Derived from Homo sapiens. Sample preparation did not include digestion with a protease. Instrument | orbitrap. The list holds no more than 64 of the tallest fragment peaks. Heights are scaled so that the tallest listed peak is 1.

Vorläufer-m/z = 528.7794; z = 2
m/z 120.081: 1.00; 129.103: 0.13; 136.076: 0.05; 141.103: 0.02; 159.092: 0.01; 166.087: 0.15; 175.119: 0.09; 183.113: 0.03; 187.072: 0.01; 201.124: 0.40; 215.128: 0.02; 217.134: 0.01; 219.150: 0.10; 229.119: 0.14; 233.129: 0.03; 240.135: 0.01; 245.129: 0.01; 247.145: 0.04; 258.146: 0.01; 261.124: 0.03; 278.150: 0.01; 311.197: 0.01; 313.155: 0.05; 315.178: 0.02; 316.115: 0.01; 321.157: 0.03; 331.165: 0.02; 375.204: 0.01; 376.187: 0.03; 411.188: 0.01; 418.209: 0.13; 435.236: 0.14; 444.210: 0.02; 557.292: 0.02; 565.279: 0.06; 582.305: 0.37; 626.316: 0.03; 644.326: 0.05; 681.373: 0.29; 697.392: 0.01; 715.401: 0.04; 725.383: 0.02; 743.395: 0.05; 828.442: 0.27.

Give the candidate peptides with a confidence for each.
1. DLFVFPYR (prob. 0.98)

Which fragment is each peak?
175.119 y1; 435.236 y3; 582.305 y4; 681.373 y5; 828.442 y6; 229.119 b2; 376.187 b3; 321.157 y2-17; 418.209 y3-17; 565.279 y4-17; 201.124 a2; 217.134 FP-28 internal; 219.150 FV-28 internal; 233.129 PY-28 internal; 245.129 FP internal; 247.145 FV internal; 261.124 PY internal; 120.081 F immonium; 136.076 Y immonium

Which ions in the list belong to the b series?
b2 and b3.